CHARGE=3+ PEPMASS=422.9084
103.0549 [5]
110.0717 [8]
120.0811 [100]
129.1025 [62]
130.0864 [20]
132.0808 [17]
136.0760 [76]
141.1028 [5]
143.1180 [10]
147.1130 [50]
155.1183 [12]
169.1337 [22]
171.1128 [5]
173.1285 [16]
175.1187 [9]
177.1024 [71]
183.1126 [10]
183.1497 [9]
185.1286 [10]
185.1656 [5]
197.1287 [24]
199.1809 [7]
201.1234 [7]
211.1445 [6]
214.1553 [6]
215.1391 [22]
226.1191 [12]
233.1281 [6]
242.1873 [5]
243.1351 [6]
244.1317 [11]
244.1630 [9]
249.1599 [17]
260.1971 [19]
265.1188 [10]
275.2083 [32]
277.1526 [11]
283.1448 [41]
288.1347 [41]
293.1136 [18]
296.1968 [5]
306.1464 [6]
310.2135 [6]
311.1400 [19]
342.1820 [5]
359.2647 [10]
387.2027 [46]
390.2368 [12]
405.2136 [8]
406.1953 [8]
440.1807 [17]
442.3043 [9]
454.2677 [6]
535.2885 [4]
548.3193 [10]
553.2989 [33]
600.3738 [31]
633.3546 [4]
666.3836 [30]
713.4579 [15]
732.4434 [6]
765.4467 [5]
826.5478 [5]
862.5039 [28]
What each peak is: 147.11 -> y1 +K; 275.21 -> y2 +K; 390.24 -> y3 +D; 553.30 -> y4 +Y; 277.15 -> y4++; 666.38 -> y5 +L; 765.45 -> y6 +V; 862.50 -> y7 +P; 306.15 -> b2 +[+57.0215]-FT; 405.21 -> b3 +V; 129.10 -> y1-H2O; 130.09 -> y1-NH3; 535.29 -> y4-H2O; 288.13 -> b2-H2O; 387.20 -> b3-H2O; 177.10 -> a1; 169.13 -> int. VP-CO; 173.13 -> int. TV-CO; 183.11 -> int. TV-H2O; 197.13 -> int. VP; 201.12 -> int. TV; 244.13 -> int. DK; 296.20 -> int. VPV; 310.21 -> int. PVL; 120.08 -> imm(F); 136.08 -> imm(Y)
Leading candidate: [+57.0215]-FTVPVLYDKK
Confidence in the match: leaning, 70%
Precursor neutral mass: 1265.703 Da

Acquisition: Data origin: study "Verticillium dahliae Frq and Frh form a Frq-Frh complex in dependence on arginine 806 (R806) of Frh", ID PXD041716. The sample was obtained from Verticillium dahliae JR2. The study tests whether the clock proteins Frq and Frh of the plant pathogenic fungus Verticillium dahliae form a complex, and whether this depends on arginine 806 of Frh. GFP pull-downs from strains expressing Frh-GFP or Frh(R806H)-GFP were compared with a wild-type control carrying free GFP, in three biological replicates. Experimental condition: strain: JR2; material: mycelium; medium: simulated xylem medium; time: 2 days; extract: GFP pull-down eluate. Proteolytic enzyme: trypsin. The instrument in this experiment was Q Exactive HF. Fragment peaks have been charge-reduced to 1+ wherever their charge could be determined.